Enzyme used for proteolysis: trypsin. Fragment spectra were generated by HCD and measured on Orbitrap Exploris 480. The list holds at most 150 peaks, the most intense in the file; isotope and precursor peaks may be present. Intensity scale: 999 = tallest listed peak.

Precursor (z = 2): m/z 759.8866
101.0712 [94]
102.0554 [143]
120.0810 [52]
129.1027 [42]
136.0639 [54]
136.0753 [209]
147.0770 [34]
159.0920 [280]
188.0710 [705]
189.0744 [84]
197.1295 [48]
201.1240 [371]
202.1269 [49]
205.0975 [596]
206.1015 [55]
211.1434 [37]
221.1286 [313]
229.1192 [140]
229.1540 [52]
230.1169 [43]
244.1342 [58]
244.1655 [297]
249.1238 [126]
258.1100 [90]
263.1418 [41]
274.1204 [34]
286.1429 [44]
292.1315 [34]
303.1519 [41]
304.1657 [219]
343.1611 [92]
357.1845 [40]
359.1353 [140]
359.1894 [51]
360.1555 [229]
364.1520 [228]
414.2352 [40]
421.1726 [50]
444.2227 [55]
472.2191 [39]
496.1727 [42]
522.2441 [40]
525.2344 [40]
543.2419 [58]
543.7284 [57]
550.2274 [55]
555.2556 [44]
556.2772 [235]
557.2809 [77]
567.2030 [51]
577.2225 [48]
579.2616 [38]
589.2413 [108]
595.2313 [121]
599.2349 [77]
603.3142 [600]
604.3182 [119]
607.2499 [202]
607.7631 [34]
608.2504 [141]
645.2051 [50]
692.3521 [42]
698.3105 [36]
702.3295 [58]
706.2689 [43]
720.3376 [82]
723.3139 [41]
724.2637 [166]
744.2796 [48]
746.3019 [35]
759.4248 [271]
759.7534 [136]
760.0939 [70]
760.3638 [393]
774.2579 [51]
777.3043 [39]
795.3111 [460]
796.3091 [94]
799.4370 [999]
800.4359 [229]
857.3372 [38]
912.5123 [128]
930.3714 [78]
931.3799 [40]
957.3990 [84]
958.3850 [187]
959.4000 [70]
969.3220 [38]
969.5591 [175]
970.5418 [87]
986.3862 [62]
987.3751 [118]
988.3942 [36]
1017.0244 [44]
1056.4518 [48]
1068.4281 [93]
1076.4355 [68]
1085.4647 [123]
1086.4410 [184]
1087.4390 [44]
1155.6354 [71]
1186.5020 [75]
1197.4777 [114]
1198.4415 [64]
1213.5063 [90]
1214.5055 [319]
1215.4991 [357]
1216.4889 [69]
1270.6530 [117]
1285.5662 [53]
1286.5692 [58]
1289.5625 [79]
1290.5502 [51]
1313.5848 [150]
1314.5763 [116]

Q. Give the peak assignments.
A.
244.1655 y2
359.1894 y3
603.3142 y5
799.4370 y7
912.5123 y8
969.5591 y9
1155.6354 y10
1270.6530 y11
249.1238 b2
364.1520 b3
550.2274 b4
607.2499 b5
720.3376 b6
129.1027 y1-H2O
589.2413 b5-H2O
702.3295 b6-H2O
221.1286 a2
579.2616 a5
359.1353 internal-DWG
360.1555 internal-PFD
472.2191 internal-DWGI
556.2772 internal-PVPFD
120.0810 Imm-F
159.0920 Imm-W
557.2809 internal-PVPFD+i
604.3182 y5+i
608.2504 b5+i
800.4359 y7+i

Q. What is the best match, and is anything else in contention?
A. TFDWGIPVPFDPK, 99%